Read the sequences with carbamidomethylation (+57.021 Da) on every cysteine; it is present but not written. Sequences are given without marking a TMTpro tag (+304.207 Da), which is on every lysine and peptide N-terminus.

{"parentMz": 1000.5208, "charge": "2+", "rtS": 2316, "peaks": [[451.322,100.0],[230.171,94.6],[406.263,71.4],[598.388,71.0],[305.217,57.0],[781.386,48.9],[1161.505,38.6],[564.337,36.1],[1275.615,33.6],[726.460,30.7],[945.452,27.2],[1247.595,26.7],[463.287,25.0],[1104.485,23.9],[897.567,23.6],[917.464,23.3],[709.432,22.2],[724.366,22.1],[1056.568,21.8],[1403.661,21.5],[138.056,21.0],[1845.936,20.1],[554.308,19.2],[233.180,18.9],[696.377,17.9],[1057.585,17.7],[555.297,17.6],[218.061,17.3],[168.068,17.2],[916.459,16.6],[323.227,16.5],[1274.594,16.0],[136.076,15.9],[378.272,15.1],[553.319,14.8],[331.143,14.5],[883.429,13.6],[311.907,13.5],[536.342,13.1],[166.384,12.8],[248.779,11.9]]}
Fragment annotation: 451.322 y1 +K, 598.388 y2 +F, 726.460 y3 +Q, 406.263 b1 +T, 463.287 b2 +G, 564.337 b3 +T, 724.366 b4 +C, 781.386 b5 +G, 1104.485 b7 +YC, 1161.505 b8 +G, 1274.594 b9 +L, 709.432 y3-NH3, 378.272 a1, 536.342 a3, 218.061 int. CG, 331.143 int. CGL, 136.076 imm Y, 305.217 cleaved tag
Candidate peptides:
1. TGTCGYCGLQFK	very strong
Modified residues: only the fixed ones
Molecular formula: C75[13C]14H140N18[15N]4O25S2
Monoisotopic mass: 1999.0152 Da
Mass error: +5.9 ppm
Share of listed intensity explained: 55%
Bonds covered: 10 of 11
Source protein: NADH dehydrogenase [ubiquinone] iron-sulfur protein 6, mitochondrial (Ndufs6, P52503)
Location: 101-112
Species: Mus musculus
Precursor neutral mass: 1999.027 Da

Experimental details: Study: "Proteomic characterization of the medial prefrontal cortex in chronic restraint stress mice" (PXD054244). The sample material stems from Mus musculus. Proteins were subjected to digestion with trypsin. Data acquired on Orbitrap Fusion Lumos.